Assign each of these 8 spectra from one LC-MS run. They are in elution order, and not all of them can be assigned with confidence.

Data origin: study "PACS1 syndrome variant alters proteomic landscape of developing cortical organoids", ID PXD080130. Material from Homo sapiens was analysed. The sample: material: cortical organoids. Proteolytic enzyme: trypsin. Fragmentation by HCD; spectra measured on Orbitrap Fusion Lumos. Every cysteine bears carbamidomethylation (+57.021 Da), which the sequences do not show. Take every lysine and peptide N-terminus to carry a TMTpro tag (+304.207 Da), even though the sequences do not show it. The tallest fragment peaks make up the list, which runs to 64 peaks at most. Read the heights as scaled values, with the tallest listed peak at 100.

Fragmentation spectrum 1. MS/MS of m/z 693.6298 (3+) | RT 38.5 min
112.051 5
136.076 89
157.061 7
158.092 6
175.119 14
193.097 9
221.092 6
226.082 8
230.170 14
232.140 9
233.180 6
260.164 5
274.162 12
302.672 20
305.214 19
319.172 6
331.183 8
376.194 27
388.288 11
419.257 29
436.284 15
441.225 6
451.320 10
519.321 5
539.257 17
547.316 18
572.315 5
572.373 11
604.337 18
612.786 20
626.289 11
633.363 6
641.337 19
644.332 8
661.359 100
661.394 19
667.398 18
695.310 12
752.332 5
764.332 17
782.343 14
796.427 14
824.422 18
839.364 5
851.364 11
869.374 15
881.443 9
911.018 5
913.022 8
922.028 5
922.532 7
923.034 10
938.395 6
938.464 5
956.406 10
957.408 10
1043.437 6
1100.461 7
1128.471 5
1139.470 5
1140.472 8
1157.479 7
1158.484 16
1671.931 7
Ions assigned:
136.076: imm Y
158.092: y1-NH3
175.119: y1
193.097: int GY-CO
221.092: int GY
232.140: y2
305.214: cleaved tag
319.172: y3
376.194: y4
419.257: b1
519.321: a2
539.257: y5
547.316: b2
604.337: b3
626.289: y6
633.363: a4
644.332: b4-NH3
661.359: b4
695.310: y7-H3PO4
782.343: y8-H3PO4
796.427: a5
824.422: b5
869.374: y9-H3PO4
881.443: b6
938.464: b7
956.406: y10-H3PO4
957.408: y10-H3PO4 isotope
1043.437: y11-H3PO4
1100.461: y12-H3PO4
1157.479: y13-H3PO4
Best candidate: NQGGYGGSSSSS(ph)SYGSGR (likely); NQGGYGGSSSS(ph)SSYGSGR (long shot); NQGGYGGSSSSSS(ph)YGSGR (long shot)
Too few site-determining ions to place the modification firmly.

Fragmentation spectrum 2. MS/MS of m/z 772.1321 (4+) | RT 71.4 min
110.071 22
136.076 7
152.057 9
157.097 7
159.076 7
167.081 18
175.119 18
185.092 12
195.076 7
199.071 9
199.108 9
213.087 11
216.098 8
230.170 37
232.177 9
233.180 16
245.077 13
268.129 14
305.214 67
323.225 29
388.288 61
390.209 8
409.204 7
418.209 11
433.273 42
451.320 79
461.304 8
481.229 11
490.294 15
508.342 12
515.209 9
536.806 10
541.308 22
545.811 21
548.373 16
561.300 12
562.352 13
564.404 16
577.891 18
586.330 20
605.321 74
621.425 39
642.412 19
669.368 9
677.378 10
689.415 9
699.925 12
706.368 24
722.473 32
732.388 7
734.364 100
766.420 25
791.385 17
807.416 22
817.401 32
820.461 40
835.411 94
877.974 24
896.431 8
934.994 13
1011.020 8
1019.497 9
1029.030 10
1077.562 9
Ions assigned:
157.097: int PS-CO
159.076: int TG
167.081: int PS-H2O
185.092: int PS
199.108: int TP
216.098: int TN
245.077: int DE
305.214: cleaved tag
433.273: b1
451.320: y1
490.294: b2
562.352: int EK
564.404: y2
577.891: y5²⁺
605.321: b3
621.425: y3
642.412: y6²⁺
677.378: int DEK
699.925: y7²⁺
706.368: a4
722.473: y4
734.364: b4
807.416: a5
817.401: b5-H2O
820.461: y10-H3PO4²⁺
835.411: b5
1019.497: b7
Best candidate: QGDETPSTNNGS(ph)DDEKTGLK (very likely); QGDETPST(ph)NNGSDDEKTGLK (long shot)
Too few site-determining ions to place the modification firmly.
Calculated mass: 3084.5070 Da
Mass error: -2.5 ppm
From protein: Rab GTPase-activating protein 1 (RABGAP1, Q9Y3P9)
Stretches of unproven order: P6-S7, T8-D13

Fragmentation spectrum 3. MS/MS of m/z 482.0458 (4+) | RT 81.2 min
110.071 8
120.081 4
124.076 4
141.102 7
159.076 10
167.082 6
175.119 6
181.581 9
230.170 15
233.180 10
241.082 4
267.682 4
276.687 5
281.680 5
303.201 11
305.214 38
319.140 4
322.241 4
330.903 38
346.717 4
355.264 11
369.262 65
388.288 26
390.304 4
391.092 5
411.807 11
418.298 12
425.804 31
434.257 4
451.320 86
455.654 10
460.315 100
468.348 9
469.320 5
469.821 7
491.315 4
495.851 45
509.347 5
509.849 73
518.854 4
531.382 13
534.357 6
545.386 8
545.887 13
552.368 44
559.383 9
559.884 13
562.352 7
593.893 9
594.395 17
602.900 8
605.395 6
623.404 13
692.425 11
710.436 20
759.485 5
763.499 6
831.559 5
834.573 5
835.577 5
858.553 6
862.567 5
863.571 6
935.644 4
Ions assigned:
159.076: int SA
267.682: y2-H2O²⁺
276.687: y2²⁺
303.201: y3-H2O²⁺
305.214: cleaved tag
346.717: y4-H2O²⁺
369.262: b1²⁺
425.804: b2²⁺
451.320: y1
460.315: b3-H3PO4²⁺
509.849: b4-H3PO4²⁺
534.357: y2-H2O
552.368: y2
559.383: b5-H3PO4²⁺
602.900: b6-H3PO4²⁺
605.395: y3-H2O
623.404: y3
692.425: y4-H2O
710.436: y4
Best candidate: KIS(ph)VVSATK (near certain)
Calculated mass: 1924.1580 Da
Mass error: -2.0 ppm
From protein: Apoptotic chromatin condensation inducer in the nucleus (ACIN1, Q9UKV3)
Stretches of unproven order: S3-V5

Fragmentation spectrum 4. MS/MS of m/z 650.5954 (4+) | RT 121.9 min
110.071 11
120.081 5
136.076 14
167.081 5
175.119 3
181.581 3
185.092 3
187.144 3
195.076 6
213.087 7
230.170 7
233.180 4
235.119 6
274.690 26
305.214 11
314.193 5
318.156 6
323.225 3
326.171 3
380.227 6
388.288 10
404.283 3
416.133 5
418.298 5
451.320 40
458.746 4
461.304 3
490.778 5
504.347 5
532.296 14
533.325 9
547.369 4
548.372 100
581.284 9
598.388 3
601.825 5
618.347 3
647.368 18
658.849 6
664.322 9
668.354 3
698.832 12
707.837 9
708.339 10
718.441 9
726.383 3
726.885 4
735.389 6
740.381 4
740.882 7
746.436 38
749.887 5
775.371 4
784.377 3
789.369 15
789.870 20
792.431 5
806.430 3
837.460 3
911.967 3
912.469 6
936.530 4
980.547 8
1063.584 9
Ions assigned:
110.071: imm H
136.076: imm Y
167.081: int PS-H2O
185.092: int PS
235.119: int PH
274.690: y2²⁺
305.214: cleaved tag
416.133: int PHT(ph)
418.298: b1
451.320: y1
490.778: b6²⁺
532.296: b7-H3PO4²⁺
533.325: b2
548.372: y2
581.284: b7²⁺
647.368: b3
664.322: b9-H2O²⁺
707.837: b10-H2O²⁺
708.339: b10-H2O²⁺ isotope
718.441: a4
746.436: b4
789.369: b11-H2O²⁺
789.870: b11-H2O²⁺ isotope
980.547: b6
1063.584: b7-H3PO4
Best candidate: LDNVPHT(ph)PSSYIETLPK (near certain)
Calculated mass: 2598.3592 Da
Mass error: -2.6 ppm
From protein: Nucleosome assembly protein 1-like 4 (NAP1L4, Q99733)
Stretches of unproven order: P5-H6, P8-L15

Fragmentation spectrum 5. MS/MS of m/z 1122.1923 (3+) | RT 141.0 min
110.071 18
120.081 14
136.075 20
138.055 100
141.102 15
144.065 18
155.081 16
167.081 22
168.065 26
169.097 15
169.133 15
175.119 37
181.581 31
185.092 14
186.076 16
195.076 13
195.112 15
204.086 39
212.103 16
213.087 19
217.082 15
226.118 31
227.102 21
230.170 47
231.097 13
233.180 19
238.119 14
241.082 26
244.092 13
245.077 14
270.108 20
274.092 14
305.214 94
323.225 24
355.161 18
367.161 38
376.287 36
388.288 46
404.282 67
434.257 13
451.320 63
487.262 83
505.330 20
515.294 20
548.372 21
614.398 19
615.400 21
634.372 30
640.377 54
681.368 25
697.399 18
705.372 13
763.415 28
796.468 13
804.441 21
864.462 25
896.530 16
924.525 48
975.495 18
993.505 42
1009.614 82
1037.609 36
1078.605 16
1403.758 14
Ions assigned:
175.119: y1
305.214: cleaved tag
434.257: b1
505.330: a2
515.294: y5
681.368: y7-H3PO4
705.372: b4
804.441: b5
Best candidate: EVGDVIALS(ph)DITSSGAADRSQEPS(ph)PVGSR (long shot); EVGDVIALSDITSSGAADRS(ph)QEPS(ph)PVGSR (long shot); EVGDVIALSDITS(ph)SGAADRSQEPS(ph)PVGSR (long shot); EVGDVIALSDITSS(ph)GAADRSQEPS(ph)PVGSR (long shot)
Too few site-determining ions to place the modification firmly.

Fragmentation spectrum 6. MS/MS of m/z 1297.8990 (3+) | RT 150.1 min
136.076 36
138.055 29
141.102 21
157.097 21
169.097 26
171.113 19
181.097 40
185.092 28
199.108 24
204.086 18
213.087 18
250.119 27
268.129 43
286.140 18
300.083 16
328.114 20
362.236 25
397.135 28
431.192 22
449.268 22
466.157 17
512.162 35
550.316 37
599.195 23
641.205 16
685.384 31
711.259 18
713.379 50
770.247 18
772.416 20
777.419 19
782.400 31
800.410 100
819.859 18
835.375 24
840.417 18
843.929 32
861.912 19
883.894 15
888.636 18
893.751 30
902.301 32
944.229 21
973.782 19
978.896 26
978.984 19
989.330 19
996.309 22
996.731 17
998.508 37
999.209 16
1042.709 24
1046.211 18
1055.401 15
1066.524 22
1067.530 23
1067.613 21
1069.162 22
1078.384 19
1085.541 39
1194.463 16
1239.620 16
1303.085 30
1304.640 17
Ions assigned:
136.076: imm Y
268.129: int SPT-H2O
286.140: int SPT
328.114: int PDD
362.236: b1
449.268: b2
550.316: b3
685.384: a4
713.379: b4
772.416: a5
782.400: b5-H2O
800.410: b5
902.301: y8-H2O
989.330: y9-H3PO4
998.508: b7
1067.530: b8-H2O
1085.541: b8
1239.620: b10
Best candidate: GSTYSPTSPGYSPTSPTYSLTSPAIS(ph)PDDSDEEN (long shot); GSTYSPTSPGYSPTSPTYSLTSPAISPDDS(ph)DEEN (long shot); GSTYSPTSPGYS(ph)PTSPTYSLTSPAISPDDSDEEN (long shot); GSTYSPTSPGYSPTSPTYSLTS(ph)PAISPDDSDEEN (long shot)
Too few site-determining ions to place the modification firmly.

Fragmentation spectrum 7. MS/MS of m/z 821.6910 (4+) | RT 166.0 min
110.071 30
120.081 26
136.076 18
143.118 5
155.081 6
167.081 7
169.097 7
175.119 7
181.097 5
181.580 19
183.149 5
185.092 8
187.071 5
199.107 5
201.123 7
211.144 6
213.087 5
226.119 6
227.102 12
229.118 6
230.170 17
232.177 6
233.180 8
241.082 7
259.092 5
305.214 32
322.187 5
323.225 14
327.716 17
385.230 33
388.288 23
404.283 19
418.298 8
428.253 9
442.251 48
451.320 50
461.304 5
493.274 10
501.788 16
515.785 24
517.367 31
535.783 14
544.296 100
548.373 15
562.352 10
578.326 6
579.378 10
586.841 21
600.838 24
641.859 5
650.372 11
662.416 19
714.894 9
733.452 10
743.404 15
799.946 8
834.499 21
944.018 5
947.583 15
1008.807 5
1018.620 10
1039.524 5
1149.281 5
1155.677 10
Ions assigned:
110.071: imm H
120.081: imm F
187.071: int EG
201.123: int TV
229.118: int VE
305.214: cleaved tag
322.187: int HAI
327.716: b3²⁺
385.230: b4²⁺
404.283: b1
442.251: b5²⁺
451.320: y1
515.785: b6²⁺
517.367: b2
535.783: b7-NH3²⁺
544.296: b7²⁺
562.352: y2-NH3
579.378: y2
600.838: b8²⁺
641.859: b9-NH3²⁺
650.372: b9²⁺
662.416: y3-H3PO4
714.894: b10²⁺
733.452: y4-H3PO4
743.404: b11²⁺
799.946: b12²⁺
834.499: y5-H3PO4
944.018: y15-H3PO4²⁺
947.583: y6-H3PO4
1018.620: y7-H3PO4
1155.677: y8-H3PO4
Best candidate: VIHDNFGIVEGLMTTVHAITAT(ph)QK (very likely)
Calculated mass: 3282.7333 Da
Mass error: +0.5 ppm
From protein: Glyceraldehyde-3-phosphate dehydrogenase (GAPDH, P04406)
Stretches of unproven order: M13-T22

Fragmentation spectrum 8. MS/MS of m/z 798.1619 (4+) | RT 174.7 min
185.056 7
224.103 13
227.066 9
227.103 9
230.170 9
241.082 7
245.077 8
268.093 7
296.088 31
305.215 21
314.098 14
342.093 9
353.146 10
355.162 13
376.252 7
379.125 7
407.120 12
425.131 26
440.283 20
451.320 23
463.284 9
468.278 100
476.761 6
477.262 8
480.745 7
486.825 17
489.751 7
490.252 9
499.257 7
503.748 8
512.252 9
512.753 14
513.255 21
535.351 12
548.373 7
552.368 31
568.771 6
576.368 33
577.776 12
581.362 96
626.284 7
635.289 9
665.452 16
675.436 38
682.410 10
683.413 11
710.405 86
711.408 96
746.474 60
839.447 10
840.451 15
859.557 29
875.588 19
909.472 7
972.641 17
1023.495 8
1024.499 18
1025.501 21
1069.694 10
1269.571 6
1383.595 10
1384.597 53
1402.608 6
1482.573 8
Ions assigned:
305.215: cleaved tag
355.162: int PEQ
376.252: b1
451.320: y1
463.284: b2
486.825: y6²⁺
535.351: y7²⁺
548.373: a3
552.368: y2
576.368: b3
665.452: y3
675.436: b4
746.474: b5
859.557: b6
875.588: y5
972.641: y6
1069.694: y7
Best candidate: ASLVALPEQTAS(ph)EEET(ph)PPPLLTK (toss-up); ASLVALPEQT(ph)ASEEET(ph)PPPLLTK (long shot); ASLVALPEQT(ph)AS(ph)EEETPPPLLTK (long shot)
Too few site-determining ions to place the modification firmly.
From protein: Apoptotic chromatin condensation inducer in the nucleus (ACIN1, Q9UKV3)